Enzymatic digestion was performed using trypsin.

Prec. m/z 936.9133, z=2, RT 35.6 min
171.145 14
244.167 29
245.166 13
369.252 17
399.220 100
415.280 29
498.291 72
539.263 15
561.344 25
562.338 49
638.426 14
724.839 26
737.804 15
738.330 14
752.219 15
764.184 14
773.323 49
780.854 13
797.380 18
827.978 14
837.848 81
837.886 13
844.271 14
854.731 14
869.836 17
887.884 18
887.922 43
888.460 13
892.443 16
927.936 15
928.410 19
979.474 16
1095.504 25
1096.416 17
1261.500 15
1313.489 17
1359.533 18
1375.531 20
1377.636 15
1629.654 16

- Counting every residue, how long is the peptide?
  17 residues.

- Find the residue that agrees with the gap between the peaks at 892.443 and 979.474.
  Gap: 87.031 | Match: serine (S) | Residue mass: 87.032

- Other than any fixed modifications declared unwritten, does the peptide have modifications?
  Yes, the peptide has phosphorylation on S7.

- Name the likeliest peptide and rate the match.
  {"VVEAVNS(+79.97)DSDSEFGIPK": "highly likely", "VVEAVNSDS(+79.97)DSEFGIPK": "less likely"}
Same sequence; the site is what is uncertain.

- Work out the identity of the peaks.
  244.167 y(2), 561.344 y(5), 892.443 y(8), 979.474 y(9), 1261.500 y(11), 1375.531 y(12), 737.804 y(13)^2, 773.323 y(14)^2, 837.848 y(15)^2, 399.220 b(4), 498.291 b(5), 1096.416 b(10), 1629.654 b(15), 887.922 p-H3PO4^2, 928.410 p-NH3^2

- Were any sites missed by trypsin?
  There are none.

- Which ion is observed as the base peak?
  m/z 399.220 represents b(4), namely the first 4 residues (VVEA), charge 1+.

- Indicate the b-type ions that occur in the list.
  b4, b5, b10 and b15.